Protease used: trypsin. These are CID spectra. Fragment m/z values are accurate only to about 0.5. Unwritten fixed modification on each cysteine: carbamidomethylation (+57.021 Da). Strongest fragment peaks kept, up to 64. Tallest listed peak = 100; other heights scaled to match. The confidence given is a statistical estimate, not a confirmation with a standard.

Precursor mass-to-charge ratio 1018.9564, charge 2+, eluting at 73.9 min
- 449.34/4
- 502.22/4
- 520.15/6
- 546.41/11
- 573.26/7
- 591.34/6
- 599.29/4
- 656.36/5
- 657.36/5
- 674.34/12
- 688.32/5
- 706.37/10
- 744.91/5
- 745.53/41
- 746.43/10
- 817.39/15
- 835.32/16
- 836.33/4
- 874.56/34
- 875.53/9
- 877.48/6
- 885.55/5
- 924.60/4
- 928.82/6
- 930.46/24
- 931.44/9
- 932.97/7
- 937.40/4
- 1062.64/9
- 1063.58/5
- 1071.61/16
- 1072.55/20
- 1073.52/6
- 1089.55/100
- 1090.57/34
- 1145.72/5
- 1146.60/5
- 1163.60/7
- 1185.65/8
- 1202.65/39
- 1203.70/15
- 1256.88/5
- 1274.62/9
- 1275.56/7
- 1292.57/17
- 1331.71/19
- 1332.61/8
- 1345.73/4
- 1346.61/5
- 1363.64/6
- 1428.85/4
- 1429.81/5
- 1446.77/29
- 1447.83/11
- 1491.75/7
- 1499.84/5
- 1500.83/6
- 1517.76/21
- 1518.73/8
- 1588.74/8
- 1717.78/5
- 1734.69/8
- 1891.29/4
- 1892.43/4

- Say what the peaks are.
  {"b4+": 449.34, "b5-H2O+": 502.22, "b5+": 520.15, "y5+": 546.41, "b6-H2O+": 573.26, "b6+": 591.34, "y6-H2O+": 656.36, "y6+": 674.34, "b7-H2O+": 688.32, "b7+": 706.37, "y7+": 745.53, "y7+ 13C": 746.43, "b8-H2O+": 817.39, "b8+": 835.32, "b8+ 13C": 836.33, "y8+": 874.56, "y8+ 13C": 875.53, "b9-H2O+": 930.46, "b9-H2O+ 13C": 931.44, "y17++": 932.97, "b10+": 1062.64, "b10+ 13C": 1063.58, "y10-H2O+": 1071.61, "y10-NH3+": 1072.55, "y10-NH3+ 13C": 1073.52, "y10+": 1089.55, "y10+ 13C": 1090.57, "b11-NH3+": 1146.60, "b11+": 1163.60, "y11-NH3+": 1185.65, "y11+": 1202.65, "y11+ 13C": 1203.70, "b12-H2O+": 1274.62, "b12+": 1292.57, "y12+": 1331.71, "y12+ 13C": 1332.61, "b13-H2O+": 1345.73, "b13-NH3+": 1346.61, "b13+": 1363.64, "y13-H2O+": 1428.85, "y13-NH3+": 1429.81, "y13+": 1446.77, "y13+ 13C": 1447.83, "b14+": 1491.75, "y14-H2O+": 1499.84, "y14-NH3+": 1500.83, "y14+": 1517.76, "y14+ 13C": 1518.73, "b16+": 1734.69}

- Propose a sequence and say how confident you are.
  ATM[+15.9949]EAADEINTEAQNEGVK
P(correct): 0.99
Alternative assignments: -

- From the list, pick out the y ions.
  y5, y6, y7, y8, y10, y11, y12, y13, y14 and y17.